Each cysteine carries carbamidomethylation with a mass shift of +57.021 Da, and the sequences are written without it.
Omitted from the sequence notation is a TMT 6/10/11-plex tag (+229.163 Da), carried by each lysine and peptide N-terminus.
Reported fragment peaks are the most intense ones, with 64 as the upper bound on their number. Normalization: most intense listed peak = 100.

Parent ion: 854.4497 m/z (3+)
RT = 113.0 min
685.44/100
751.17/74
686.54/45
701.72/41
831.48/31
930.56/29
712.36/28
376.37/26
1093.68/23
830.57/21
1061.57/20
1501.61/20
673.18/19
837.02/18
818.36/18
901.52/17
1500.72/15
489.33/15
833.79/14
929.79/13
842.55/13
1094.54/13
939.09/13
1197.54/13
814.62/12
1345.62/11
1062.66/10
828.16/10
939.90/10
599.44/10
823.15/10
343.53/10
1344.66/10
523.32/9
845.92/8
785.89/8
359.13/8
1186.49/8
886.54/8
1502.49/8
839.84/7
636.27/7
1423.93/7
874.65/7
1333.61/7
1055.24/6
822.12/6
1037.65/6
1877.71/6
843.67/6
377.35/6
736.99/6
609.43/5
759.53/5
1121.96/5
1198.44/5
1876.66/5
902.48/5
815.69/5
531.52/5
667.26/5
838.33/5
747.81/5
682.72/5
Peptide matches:
1. VVDTFQDYFGVCSEPVIK 0.99
PTMs: only the fixed ones
Molecular formula: C112[13C]8H183N23[15N]2O34S
Share of listed intensity explained: 56%
Bonds covered: 9 of 17
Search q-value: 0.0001
Neutral mass: 2560.327 Da
Annotated peaks:
mz,ion
376.37,y1
489.33,y2
685.44,y4
343.53,y4++
814.62,y5
901.52,y6
1061.57,y7
531.52,y7++
609.43,y9++
682.72,y10++
1197.54,b8
599.44,b8++
1344.66,b9
673.18,b9++
701.72,b10++
1500.72,b11
751.17,b11++
874.65,b13++
939.09,b14++
1093.68,b17++
359.13,y1-NH3
377.35,y1 M+1
686.54,y4 M+1
815.69,y5 M+1
1062.66,y7 M+1
1198.44,b8 M+1

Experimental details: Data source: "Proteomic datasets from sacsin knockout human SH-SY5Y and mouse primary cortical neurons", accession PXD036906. organism=Mus musculus. Proteins were cut into peptides with trypsin. Dissociation method: CID. Expect fragment mass errors of up to 0.5 m/z.